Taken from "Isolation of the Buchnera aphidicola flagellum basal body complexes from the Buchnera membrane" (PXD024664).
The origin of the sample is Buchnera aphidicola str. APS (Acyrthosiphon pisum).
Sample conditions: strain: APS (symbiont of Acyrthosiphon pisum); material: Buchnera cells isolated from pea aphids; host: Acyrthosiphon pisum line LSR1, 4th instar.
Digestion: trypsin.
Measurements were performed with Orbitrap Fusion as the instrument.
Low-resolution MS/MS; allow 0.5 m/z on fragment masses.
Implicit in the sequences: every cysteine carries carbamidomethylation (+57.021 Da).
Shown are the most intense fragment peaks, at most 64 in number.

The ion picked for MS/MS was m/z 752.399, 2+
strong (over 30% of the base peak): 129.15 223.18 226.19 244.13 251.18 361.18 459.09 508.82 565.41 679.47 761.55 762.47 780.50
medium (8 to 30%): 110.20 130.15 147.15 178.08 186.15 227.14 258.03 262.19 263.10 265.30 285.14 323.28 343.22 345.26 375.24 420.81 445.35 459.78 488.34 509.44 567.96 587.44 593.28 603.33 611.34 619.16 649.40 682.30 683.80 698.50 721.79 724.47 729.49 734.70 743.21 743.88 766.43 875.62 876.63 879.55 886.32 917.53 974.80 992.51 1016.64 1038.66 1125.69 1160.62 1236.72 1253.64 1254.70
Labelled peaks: 223.18 = a2; 251.18 = b2; 244.13 = y2-H2O; 780.50 = b7; 508.82 = b9²⁺; 361.18 = b3-H2O; 565.41 = b10²⁺; 679.47 = b12²⁺; 129.15 = y1-H2O; 1253.64 = y11; 147.15 = y1; 262.19 = y2; 1125.69 = y10; 1016.64 = b9; 375.24 = y3; 488.34 = y4; 1254.70 = y11 M+1; 917.53 = b8; 1038.66 = y9; 587.44 = y5; 683.80 = y12²⁺; 724.47 = y6
Suggested sequence: HIQSNAEHVLIDK
Confidence: 0.99
Also possible: n/a
Chemical formula: C65H106N20O21; Bond coverage: 10 of 12; Protein match: 3-dehydroquinate dehydratase (aroQ, P57479); Protein positions: 51-63; Measured neutral mass: 1502.783 Da; Order not fixed by the main ion series: N5-E7